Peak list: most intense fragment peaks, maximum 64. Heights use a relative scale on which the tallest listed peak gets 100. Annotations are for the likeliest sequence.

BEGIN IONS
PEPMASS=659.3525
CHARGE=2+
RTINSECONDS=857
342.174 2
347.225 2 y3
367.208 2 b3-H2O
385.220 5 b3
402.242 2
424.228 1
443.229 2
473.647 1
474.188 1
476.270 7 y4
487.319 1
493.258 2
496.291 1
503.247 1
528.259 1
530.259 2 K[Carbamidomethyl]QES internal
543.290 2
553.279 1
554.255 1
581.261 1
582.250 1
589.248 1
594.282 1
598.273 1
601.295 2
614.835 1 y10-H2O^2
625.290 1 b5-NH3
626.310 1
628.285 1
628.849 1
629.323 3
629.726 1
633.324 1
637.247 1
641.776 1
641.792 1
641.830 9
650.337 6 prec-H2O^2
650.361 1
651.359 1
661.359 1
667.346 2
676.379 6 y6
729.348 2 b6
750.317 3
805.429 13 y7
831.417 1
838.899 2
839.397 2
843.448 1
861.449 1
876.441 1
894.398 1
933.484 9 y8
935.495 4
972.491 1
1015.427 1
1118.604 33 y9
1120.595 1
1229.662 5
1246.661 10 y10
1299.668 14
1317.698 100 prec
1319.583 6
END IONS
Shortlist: {"AQK[Carbamidomethyl]QESIESLK": "90%"}
Modified residues: carbamidomethylation on K3; Molecular formula: C55H96N16O21; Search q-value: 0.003; Protein match: Large ribosomal subunit protein uL10 (rplJ, B8GZW1); Species: Caulobacter vibrioides; Neutral mass: 1316.690 Da; Residues the ladder does not order: S9-K11

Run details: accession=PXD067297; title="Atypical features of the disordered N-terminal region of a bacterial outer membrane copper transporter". Biological source: Caulobacter vibrioides NA1000. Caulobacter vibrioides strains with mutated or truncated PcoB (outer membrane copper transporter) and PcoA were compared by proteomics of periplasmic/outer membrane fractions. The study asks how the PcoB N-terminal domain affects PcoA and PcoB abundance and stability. The sample: strain: NA1000; medium: PYE. Digestion: trypsin. The instrument in this experiment was timsTOF Pro.